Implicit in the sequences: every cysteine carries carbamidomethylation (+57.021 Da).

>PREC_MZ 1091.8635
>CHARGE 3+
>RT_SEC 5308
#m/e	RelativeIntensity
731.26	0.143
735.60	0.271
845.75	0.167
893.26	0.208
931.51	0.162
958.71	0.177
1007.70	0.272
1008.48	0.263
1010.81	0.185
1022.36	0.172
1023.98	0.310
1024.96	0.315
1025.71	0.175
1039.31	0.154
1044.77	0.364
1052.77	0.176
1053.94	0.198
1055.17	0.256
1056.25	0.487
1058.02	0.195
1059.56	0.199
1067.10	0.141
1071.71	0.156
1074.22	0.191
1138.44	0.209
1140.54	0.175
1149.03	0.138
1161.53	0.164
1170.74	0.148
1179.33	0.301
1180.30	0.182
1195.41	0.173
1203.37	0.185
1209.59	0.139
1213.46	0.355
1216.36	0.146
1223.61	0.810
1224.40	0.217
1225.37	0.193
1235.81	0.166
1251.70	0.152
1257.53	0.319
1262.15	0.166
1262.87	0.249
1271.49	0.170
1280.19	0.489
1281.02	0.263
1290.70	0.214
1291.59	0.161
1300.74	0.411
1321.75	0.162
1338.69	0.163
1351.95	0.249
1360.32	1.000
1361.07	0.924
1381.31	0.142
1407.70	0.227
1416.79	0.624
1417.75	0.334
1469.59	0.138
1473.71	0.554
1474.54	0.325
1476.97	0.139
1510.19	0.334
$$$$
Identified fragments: 1360.32 = y25++; 1223.61 = y23++; 1416.79 = y26++; 1473.71 = y27++; 1280.19 = y24++; 1024.96 = y19++; 1058.02 = b21++; 1140.54 = y10-H2O; 1195.41 = y22++; 1071.71 = y9
Suggested sequence: AAIANLCIGDLITAIDGEDTSSMTHLEAQNK via the M+1 peak
Confidence: very likely
Not ruled out: none in contention
Modified residues: only the fixed ones
Monoisotopic mass: 3271.5701 Da
Matched intensity: 26%
Cleavages seen: 9 of 30

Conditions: Protease used: trypsin. Fragmentation mode: CID. Expect fragment mass errors of up to 0.5 m/z.